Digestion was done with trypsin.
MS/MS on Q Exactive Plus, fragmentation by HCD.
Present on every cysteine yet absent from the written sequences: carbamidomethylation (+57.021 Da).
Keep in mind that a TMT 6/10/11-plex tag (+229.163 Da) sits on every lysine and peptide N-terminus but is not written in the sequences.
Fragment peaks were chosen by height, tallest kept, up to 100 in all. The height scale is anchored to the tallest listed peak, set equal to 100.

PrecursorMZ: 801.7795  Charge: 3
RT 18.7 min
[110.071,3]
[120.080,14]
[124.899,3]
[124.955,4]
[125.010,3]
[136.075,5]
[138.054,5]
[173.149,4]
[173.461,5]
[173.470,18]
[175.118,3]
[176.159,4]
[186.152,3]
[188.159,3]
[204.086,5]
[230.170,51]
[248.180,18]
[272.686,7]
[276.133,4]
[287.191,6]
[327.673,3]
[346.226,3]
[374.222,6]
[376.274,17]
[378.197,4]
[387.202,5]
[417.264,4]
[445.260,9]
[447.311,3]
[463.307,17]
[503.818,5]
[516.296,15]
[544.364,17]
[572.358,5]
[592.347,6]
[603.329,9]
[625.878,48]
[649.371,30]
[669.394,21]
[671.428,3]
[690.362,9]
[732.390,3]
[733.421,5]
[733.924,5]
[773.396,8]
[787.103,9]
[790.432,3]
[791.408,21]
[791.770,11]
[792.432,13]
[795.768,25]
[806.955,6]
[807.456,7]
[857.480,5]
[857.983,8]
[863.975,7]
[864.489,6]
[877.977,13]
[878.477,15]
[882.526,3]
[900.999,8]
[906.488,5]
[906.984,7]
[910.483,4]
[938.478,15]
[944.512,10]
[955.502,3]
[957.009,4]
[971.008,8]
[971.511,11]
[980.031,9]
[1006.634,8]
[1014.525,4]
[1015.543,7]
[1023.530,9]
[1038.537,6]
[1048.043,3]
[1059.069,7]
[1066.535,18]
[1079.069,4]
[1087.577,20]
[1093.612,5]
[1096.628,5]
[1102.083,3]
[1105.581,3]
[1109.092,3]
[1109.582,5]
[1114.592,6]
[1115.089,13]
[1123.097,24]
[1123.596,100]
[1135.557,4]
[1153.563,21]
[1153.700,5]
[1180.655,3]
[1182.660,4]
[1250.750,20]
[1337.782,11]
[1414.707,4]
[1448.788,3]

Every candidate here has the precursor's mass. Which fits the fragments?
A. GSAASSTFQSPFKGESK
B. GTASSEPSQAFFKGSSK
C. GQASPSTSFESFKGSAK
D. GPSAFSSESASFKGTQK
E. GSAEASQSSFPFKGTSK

A (GSAASSTFQSPFKGESK). b and y ion matches: 33 for A, 6 for B, 6 for C, 5 for D and 10 for E.

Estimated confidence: fairly confident
Fragment assignments: 120.080 immonium F, 230.170 tag ion, 276.133 int FQ, 287.191 b1, 346.226 a2, 374.222 b2, 376.274 y1, 417.264 a3, 445.260 b3, 463.307 y2, 503.818 y5²⁺, 516.296 b4, 592.347 y3, 603.329 b5, 625.878 y7²⁺, 649.371 y4, 669.394 y8²⁺, 690.362 b6, 733.421 y9²⁺, 733.924 y9²⁺+i, 773.396 b7-H2O, 791.408 b7, 795.768 prec-H2O³⁺, 806.955 y10²⁺, 807.456 y10²⁺+i, 857.480 y11²⁺, 857.983 y11²⁺+i, 877.977 b13²⁺, 878.477 b13²⁺+i, 900.999 y12²⁺, 906.488 b14²⁺, 906.984 b14²⁺+i, 910.483 a8, 938.478 b8, 944.512 y13²⁺, 971.008 b15²⁺, 971.511 y14-NH3²⁺, 980.031 y14²⁺, 1006.634 y5, 1014.525 b16²⁺, 1015.543 y15²⁺, 1038.537 a9, 1059.069 y16²⁺, 1066.535 b9, 1135.557 b10-H2O, 1153.563 b10, 1153.700 y6, 1250.750 y7, 1337.782 y8